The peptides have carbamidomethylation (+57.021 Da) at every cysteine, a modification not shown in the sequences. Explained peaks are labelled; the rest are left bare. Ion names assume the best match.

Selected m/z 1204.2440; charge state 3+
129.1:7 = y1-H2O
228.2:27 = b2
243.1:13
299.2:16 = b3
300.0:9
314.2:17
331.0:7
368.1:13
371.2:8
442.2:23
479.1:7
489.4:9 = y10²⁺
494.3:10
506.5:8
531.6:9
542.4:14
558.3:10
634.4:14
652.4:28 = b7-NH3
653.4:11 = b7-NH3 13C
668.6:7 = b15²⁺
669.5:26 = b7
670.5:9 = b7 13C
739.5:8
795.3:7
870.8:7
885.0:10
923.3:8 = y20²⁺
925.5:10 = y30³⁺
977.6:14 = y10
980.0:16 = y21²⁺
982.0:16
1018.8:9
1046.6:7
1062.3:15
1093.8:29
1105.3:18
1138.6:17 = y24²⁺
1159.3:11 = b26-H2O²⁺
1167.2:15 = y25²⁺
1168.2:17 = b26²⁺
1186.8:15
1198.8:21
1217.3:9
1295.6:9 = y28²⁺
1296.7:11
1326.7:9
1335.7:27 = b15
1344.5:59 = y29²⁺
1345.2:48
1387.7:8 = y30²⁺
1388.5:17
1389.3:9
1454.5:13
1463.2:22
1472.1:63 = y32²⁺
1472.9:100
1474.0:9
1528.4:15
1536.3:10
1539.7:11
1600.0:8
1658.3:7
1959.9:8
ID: NLAGGQQPASPGTVGAMN(deam)NVGAGQGVGNKPGSDQTSSAK (prob. 0.30); or NLAGGQQPASPGTVGAMNNVGAGQGVGN(deam)KPGSDQTSSAK (prob. 0.30); or NLAGGQQPASPGTVGAMNN(deam)VGAGQGVGNKPGSDQTSSAK (prob. 0.15); or NLAGGQQPASPGTVGAMNNVGAGQ(deam)GVGNKPGSDQTSSAK (prob. 0.05)
The fragments leave the site open.
Protein match: Exopolysaccharide production protein YjbE (BK022_15175, A0A1S1P7Y3); Taxon: Methylorubrum extorquens; Precursor neutral mass: 3609.710 Da

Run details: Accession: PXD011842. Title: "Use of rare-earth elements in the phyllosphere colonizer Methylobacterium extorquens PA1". The sample was sourced from Methylorubrum extorquens PA1. Recorded for this sample: strain: PA1; material: bacterial cells; setting: in planta (Arabidopsis thaliana phyllosphere). Protein digestion was performed with trypsin. Which instrument and fragmentation? Orbitrap Fusion and HCD. Fragment tolerance: 0.5 m/z.